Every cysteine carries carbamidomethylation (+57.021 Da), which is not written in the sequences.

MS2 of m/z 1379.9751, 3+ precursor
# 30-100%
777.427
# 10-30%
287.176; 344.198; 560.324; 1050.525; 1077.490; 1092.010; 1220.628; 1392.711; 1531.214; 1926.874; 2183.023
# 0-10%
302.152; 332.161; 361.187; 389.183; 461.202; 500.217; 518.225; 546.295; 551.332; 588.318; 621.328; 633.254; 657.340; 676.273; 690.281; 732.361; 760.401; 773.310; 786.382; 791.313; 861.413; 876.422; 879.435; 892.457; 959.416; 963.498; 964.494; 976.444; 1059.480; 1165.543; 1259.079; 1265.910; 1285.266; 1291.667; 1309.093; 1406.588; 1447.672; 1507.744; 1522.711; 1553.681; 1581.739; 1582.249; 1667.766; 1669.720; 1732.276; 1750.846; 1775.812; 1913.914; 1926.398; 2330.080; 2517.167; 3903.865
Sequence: [Delta:H(2)C(2)]-FLGPFSEGDTPAYLTGEFPGDYGWDTAGLSADPETFKR
Reliability: very likely
Modifications: an acetaldehyde adduct on the N-terminus
Share of listed intensity explained: 80%
Bond coverage: 22 of 37
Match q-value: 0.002
Measured neutral mass: 4136.903 Da
Ions assigned: 551.33 -> y4, 777.43 -> y6 +PE, 892.46 -> y7 +D, 963.50 -> y8 +A, 1050.53 -> y9 +S, 1220.63 -> y11 +GL, 1291.67 -> y12 +A, 1392.71 -> y13 +T, 1507.74 -> y14 +D, 1750.85 -> y16 +GW, 1913.91 -> y17 +Y, 2183.02 -> y20 +PGD, 1092.01 -> y20 2+, 2330.08 -> y21 +F, 1165.54 -> y21 2+, 1309.09 -> y24 2+ +TGE, 1531.21 -> y28 2+, 1581.74 -> y29 2+ +T, 1667.77 -> y31 2+ +GD, 1732.28 -> y32 2+ +E, 1775.81 -> y33 2+ +S, 287.18 -> b2 +[Delta:H(2)C(2)]-FL, 344.20 -> b3 +G, 588.32 -> b5 +PF, 861.41 -> b8 +SEG, 976.44 -> b9 +D, 1077.49 -> b10 +T, 760.40 -> y6-NH3, 1522.71 -> y28-NH3 2+, 657.34 -> b6-H2O, 786.38 -> b7-H2O, 1059.48 -> b10-H2O, 560.32 -> a5, 302.15 -> internal GPF, 332.16 -> internal PFS, 389.18 -> internal GPFS, 461.20 -> internal PFSE, 518.23 -> internal PFSEG, 546.30 -> internal PAYLT, 633.25 -> internal PFSEGD, 676.27 -> internal PGDYGW, 964.49 -> y8 13C, 1582.25 -> y29 2+ 13C

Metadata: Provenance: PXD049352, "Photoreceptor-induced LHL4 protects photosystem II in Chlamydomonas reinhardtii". Organism: Chlamydomonas reinhardtii. Enzyme: trypsin. Instrument of acquisition: Orbitrap Exploris 480.